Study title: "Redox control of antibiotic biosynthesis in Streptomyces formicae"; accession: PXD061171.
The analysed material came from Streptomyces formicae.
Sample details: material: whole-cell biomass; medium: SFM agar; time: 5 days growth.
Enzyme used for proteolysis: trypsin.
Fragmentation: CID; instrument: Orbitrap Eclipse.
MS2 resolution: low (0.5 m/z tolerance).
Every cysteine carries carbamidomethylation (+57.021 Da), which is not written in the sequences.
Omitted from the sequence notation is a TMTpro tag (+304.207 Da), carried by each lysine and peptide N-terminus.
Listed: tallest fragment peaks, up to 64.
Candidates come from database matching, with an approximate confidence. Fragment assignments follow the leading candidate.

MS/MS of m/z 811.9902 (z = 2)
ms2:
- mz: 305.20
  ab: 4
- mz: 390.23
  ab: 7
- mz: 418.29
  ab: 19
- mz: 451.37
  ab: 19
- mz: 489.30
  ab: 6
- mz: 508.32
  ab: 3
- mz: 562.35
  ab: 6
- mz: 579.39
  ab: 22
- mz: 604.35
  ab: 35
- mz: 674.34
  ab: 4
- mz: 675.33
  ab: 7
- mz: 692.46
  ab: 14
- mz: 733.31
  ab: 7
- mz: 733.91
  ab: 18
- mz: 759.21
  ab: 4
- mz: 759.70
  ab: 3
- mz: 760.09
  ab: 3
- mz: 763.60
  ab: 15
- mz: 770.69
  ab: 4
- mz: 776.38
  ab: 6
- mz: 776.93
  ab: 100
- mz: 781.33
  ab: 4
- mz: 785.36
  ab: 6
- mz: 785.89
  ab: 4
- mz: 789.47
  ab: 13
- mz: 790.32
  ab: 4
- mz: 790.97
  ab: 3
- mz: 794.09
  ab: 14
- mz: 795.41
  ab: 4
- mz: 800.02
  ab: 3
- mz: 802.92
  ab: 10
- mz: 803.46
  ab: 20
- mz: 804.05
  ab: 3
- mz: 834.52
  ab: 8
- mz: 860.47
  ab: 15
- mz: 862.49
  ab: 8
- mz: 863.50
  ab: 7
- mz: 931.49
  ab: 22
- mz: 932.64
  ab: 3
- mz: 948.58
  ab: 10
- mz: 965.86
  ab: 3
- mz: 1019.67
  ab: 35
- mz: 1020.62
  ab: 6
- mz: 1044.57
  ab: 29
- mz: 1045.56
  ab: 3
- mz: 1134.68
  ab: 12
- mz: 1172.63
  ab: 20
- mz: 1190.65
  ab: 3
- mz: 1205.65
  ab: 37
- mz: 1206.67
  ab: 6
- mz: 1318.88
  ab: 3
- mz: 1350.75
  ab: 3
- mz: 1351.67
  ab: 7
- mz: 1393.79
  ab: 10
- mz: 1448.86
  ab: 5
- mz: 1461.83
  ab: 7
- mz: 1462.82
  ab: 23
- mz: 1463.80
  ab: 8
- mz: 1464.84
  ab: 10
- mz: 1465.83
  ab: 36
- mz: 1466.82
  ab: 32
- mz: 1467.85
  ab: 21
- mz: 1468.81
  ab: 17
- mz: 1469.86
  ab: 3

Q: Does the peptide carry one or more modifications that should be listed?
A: Negative.

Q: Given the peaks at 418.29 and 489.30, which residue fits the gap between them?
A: Observed 71.01, residue mass 71.04, matched to alanine (A).

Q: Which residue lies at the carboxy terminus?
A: Lysine, symbol K.

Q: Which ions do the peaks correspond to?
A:
451.37 → y1 +K
579.39 → y2 +Q
692.46 → y3 +I
763.60 → y4 +A
834.52 → y5 +A
948.58 → y6 +N
1019.67 → y7 +A
1134.68 → y8 +D
1205.65 → y9 +A
418.29 → b1 +I
489.30 → b2 +A
604.35 → b3 +D
675.33 → b4 +A
789.47 → b5 +N
860.47 → b6 +A
931.49 → b7 +A
1044.57 → b8 +I
1172.63 → b9 +Q
562.35 → y2-NH3
390.23 → a1
802.92 → p-H2O++
790.32 → b5 isotope
932.64 → b7 isotope
1020.62 → y7 isotope
1045.56 → b8 isotope
1206.67 → y9 isotope

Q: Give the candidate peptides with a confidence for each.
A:
* IADANAAIQK - almost certain

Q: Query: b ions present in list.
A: b1, b2, b3, b4, b5, b6, b7, b8 and b9.

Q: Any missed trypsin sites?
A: There are none.

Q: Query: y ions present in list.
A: y1, y2, y3, y4, y5, y6, y7, y8 and y9.